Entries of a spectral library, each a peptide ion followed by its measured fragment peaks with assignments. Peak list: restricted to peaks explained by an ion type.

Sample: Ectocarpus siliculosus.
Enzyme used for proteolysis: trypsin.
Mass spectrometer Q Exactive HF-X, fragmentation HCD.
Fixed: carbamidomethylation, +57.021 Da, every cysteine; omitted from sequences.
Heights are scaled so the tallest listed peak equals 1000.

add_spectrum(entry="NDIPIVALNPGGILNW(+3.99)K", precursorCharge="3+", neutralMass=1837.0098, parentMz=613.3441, mz_values=np.array([129.103,147.113,171.113,183.149,202.082,211.144,228.134,230.077,310.211,325.187,326.136,337.188,343.160,381.249,438.269,444.750,451.225,494.333,552.311,564.311,608.371,723.402,734.415,791.440,888.491,1002.533,1186.641,1285.715]), intensity_values=np.array([122,107,74,455,311,468,178,927,357,130,95,79,548,314,75,336,171,108,90,228,84,120,193,260,1000,193,98,85]), ion=["y1-18","y1","internal VA","internal IP-28","a2","internal IP","internal LN","b2","internal PIV","internal LNP","b3-17","y2","b3","internal PIVA","internal PGGIL","y8(2+)","y3","internal PIVAL","internal PGGILN","y4","internal PIVALN","b7","y6","y7","y8","y9","y11","y12"])
Confidence in the match: 90%